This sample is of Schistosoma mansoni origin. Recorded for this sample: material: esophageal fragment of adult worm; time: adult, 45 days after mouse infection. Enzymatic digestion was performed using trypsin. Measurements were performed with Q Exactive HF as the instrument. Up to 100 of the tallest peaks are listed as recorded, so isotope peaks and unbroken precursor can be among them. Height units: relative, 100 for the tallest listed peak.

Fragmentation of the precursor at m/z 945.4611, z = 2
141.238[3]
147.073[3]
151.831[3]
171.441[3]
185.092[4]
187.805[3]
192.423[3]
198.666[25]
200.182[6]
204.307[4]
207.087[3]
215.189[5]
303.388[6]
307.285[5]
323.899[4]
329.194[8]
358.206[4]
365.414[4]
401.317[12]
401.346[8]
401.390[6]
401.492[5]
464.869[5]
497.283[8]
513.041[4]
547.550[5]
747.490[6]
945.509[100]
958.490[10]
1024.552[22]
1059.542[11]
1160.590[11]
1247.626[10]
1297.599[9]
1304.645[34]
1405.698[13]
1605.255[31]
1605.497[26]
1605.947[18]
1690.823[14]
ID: AQPSTTGSTTTTTSAPAPGR (90%)
Elemental formula: C76H128N24O32; Monoisotopic mass: 1888.9126 Da; Explained intensity: 25%; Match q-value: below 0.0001; Protein's organism: Schistosoma mansoni; Precursor neutral mass: 1888.908 Da; Order taken from the database: A1-Q2, P3-T5, T11-A15, P16-A17, P18-R20
Matched peaks: [(329.194, "y3"), (497.283, "y5"), (958.490, "y10"), (1059.542, "y11"), (1160.590, "y12"), (1247.626, "y13"), (1304.645, "y14"), (1405.698, "y15"), (1690.823, "y18")]